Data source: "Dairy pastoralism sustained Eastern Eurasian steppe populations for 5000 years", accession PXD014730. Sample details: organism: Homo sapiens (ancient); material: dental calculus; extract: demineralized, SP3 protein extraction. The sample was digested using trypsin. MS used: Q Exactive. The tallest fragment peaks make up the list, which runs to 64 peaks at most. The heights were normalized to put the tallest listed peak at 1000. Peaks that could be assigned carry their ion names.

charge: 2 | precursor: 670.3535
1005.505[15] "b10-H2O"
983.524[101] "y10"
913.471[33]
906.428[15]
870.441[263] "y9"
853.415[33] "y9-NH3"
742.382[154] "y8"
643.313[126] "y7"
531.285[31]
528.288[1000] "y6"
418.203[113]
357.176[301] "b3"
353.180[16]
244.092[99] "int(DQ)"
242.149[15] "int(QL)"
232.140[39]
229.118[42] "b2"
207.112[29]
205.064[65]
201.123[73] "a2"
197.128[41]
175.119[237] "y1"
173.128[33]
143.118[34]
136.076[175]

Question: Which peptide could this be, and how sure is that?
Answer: IDQLQVDPGGAAR, 0.99

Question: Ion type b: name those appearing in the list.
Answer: b2 and b3.

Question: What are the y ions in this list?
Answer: y1, y6, y7, y8, y9 and y10.

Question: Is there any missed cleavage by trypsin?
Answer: No.